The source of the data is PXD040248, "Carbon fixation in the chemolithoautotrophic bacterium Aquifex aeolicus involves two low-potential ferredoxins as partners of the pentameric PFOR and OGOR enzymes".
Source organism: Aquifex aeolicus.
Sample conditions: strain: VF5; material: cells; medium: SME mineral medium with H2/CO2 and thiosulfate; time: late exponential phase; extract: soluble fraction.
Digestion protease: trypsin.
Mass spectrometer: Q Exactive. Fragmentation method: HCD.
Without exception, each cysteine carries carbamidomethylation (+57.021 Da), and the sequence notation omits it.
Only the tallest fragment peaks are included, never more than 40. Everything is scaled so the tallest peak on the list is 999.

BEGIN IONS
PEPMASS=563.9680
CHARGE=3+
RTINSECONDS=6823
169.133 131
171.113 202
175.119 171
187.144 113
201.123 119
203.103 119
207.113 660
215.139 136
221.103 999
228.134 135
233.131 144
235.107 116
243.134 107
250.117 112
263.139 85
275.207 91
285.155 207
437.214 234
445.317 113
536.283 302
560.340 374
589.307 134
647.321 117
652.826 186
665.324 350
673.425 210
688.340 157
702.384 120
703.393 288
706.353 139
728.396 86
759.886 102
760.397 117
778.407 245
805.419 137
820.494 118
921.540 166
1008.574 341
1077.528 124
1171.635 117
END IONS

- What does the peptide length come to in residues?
  Peptide length = 15 residues.

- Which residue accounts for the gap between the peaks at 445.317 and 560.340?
  That is a gap of 115.023, so it matches asparagine (N) with deamidation (residue mass 115.027).

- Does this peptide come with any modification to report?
  Yes, list deamidation on N11.

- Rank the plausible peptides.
  AYGLNYSTFIN[Deamidated]GLKK
Confidence in the match: very strong, 99%

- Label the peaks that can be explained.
  207.113 [a2], 235.107 [b2], 275.207 [y2], 285.155 [internal GLN], 445.317 [y4], 560.340 [y5], 673.425 [y6], 728.396 [y13++], 820.494 [y7], 921.540 [y8], 1008.574 [y9], 1171.635 [y10]

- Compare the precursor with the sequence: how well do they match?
  Theoretical m/z = 563.9664, thus error = +2.8 ppm.

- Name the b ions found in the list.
  b2.

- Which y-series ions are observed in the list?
  y2, y4, y5, y6, y7, y8, y9, y10 and y13.

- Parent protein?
  Large ribosomal subunit protein bL20 (rplT, O67086), residues 69 to 83.